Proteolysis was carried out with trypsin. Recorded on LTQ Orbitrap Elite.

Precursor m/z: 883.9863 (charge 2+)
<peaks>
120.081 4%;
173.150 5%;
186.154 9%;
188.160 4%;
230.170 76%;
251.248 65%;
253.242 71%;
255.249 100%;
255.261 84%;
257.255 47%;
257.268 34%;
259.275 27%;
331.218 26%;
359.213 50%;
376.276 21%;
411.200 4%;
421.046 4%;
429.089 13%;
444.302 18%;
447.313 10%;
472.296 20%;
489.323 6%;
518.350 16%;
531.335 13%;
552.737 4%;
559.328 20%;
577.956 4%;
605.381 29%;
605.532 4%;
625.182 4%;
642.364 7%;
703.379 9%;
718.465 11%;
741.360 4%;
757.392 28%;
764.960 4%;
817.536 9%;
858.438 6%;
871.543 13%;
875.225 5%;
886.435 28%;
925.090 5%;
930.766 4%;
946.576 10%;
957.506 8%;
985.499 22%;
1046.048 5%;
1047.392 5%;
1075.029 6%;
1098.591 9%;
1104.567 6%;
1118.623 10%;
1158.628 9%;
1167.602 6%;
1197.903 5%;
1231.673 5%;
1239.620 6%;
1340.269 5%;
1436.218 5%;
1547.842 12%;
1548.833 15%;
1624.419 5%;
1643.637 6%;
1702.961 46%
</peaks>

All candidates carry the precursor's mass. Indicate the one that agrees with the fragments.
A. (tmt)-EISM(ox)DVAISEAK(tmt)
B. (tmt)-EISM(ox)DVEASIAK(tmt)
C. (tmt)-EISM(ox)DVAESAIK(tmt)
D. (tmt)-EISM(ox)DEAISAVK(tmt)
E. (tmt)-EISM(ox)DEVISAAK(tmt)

Choice E ((tmt)-EISM(ox)DEVISAAK(tmt)).

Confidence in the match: 99%
Peak annotations: 230.170 -> cleaved tag; 331.218 -> a1; 359.213 -> b1; 376.276 -> y1; 444.302 -> a2; 447.313 -> y2; 472.296 -> b2; 518.350 -> y3; 531.335 -> a3; 559.328 -> b3; 605.381 -> y4; 642.364 -> b4-CH4SO; 718.465 -> y5; 757.392 -> b5-CH4SO; 817.536 -> y6; 886.435 -> b6-CH4SO; 946.576 -> y7; 985.499 -> b7-CH4SO; 1098.591 -> b8-CH4SO; 1231.673 -> y10-CH4SO